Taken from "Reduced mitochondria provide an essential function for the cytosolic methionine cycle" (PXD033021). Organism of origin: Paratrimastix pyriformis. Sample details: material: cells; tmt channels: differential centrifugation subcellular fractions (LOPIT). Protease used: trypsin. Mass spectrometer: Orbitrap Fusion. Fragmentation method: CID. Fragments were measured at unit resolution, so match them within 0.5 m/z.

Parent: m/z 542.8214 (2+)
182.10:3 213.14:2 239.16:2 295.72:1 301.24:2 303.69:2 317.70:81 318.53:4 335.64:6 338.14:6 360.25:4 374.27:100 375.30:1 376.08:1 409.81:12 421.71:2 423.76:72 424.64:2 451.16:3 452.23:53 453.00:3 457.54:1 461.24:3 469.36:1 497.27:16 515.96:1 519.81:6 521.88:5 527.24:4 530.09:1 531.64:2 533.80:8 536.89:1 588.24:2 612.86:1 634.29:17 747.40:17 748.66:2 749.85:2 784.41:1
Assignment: (tmt)-APVHIVGY
Estimated probability: 99%
Other candidates: none
Mods: a TMT 6/10/11-plex tag on the N-terminus | Formula: C49[13C]4H82N11[15N]O12 | Calculated monoisotopic mass: 1083.6280 Da | Precursor error: +0.3 ppm | Source protein: AB-hydrolase YheT (PAPYR_4699, A0ABQ8UM90) | Residues: 194-201 | Taxon: Paratrimastix pyriformis | Neutral mass: 1083.628 Da | Peptide ends: one end was not made by the enzyme | Residues the ladder does not order: A1-V3
Marked peaks: 182.10 is y1, 239.16 is y2, 317.70 is b4++, 338.14 is y3, 374.27 is b5++, 423.76 is b6++, 451.16 is y4, 452.23 is b7++, 497.27 is b3, 533.80 is precursor-H2O++, 588.24 is y5, 634.29 is b4, 747.40 is b5